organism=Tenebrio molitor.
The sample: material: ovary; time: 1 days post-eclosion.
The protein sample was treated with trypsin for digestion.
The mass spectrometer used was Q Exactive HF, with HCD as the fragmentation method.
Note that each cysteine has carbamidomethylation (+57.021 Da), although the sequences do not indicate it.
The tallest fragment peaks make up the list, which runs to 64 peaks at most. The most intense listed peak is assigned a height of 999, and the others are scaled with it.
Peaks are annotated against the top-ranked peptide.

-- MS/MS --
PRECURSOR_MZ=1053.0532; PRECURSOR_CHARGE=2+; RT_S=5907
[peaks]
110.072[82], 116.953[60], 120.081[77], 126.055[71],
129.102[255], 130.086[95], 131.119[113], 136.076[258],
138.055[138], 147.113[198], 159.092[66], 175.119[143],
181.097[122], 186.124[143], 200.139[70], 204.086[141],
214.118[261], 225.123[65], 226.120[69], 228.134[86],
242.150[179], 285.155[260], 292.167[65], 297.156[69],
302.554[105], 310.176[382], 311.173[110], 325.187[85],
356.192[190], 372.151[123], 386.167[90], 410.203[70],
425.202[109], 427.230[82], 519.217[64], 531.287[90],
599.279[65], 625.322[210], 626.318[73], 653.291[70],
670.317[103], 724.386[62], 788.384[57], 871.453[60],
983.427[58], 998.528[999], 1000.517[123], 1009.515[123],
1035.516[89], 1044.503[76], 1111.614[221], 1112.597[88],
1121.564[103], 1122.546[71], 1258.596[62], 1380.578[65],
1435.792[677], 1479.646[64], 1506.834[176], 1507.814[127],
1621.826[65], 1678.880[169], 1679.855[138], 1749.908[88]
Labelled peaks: 175.119 is y1, 531.287 is y5, 788.384 is y7, 998.528 is y9, 1111.614 is y10, 1435.792 is y13, 1506.834 is y14, 1678.880 is y16, 1749.908 is y17, 214.118 is b2, 285.155 is b3, 356.192 is b4, 427.230 is b5, 599.279 is b7, 670.317 is b8, 410.203 is b5-NH3, 653.291 is b8-NH3, 186.124 is a2, 200.139 is NL-CO internal, 228.134 is NL internal, 242.150 is LQ internal, 325.187 is PNL internal
Likeliest peptide: NVAAAGDAPNLLPLQEGEAVR
Assignment confidence: 99%
Modified residues: none
Formula: C90H149N27O31
Monoisotopic mass: 2104.0913 Da
Mass error: +0.3 ppm
Cleavages seen: 11 of 20
Protein: MoaB/Mog domain-containing protein (GEV33_007978, A0A8J6HI54)
Species: Tenebrio molitor
Residues the ladder does not order: N1-V2, G6-D7, P9-L11, P13-L14, Q15-E16, G17-V20